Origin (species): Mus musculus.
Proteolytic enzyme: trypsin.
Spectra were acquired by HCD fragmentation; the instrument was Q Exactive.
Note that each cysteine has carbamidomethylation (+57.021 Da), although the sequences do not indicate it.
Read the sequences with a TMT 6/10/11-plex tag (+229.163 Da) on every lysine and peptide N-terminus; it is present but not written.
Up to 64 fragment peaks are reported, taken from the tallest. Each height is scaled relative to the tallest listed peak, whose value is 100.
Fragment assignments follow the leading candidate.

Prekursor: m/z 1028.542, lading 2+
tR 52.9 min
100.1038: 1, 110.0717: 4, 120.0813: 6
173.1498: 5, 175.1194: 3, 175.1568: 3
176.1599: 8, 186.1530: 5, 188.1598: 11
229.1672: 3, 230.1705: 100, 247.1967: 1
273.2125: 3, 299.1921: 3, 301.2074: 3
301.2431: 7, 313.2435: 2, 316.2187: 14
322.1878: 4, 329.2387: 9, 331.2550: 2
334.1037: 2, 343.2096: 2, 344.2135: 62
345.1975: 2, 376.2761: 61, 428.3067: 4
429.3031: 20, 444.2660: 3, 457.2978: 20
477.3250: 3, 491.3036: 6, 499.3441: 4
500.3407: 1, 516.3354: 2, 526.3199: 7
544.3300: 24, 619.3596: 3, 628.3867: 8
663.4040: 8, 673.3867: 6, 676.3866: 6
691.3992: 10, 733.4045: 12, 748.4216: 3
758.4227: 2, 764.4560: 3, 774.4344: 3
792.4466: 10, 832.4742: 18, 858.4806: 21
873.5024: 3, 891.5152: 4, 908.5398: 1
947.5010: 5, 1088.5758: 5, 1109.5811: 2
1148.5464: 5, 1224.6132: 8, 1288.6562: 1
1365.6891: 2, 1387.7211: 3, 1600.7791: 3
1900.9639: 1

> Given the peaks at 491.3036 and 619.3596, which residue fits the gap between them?
Delta = 128.0560; match: glutamine (Q) (residue mass 128.0586).

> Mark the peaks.
* 376.2761 = y1 +K
* 491.3036 = y2 +D
* 619.3596 = y3 +Q
* 676.3866 = y4 +G
* 733.4045 = y5 +G
* 832.4742 = y6 +V
* 947.5010 = y7 +D
* 1365.6891 = y10 +TVW[Dioxidation]
* 344.2135 = b1 +N
* 457.2978 = b2 +I
* 544.3300 = b3 +S
* 691.3992 = b4 +F
* 792.4466 = b5 +T
* 891.5152 = b6 +V
* 1109.5811 = b7 +W[Dioxidation]
* 1224.6132 = b8 +D
* 1148.5464 = y8-NH3
* 526.3199 = b3-H2O
* 673.3867 = b4-H2O
* 774.4344 = b5-H2O
* 873.5024 = b6-H2O
* 316.2187 = a1
* 429.3031 = a2
* 516.3354 = a3
* 663.4040 = a4
* 764.4560 = a5
* 334.1037 = W[Dioxidation]D internal
* 120.0813 = immonium F
* 230.1705 = intact tag

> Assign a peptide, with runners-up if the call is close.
{"NISFTVW[Dioxidation]DVGGQDK": "90%"}

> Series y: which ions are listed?
y1, y2, y3, y4, y5, y6, y7 and y10.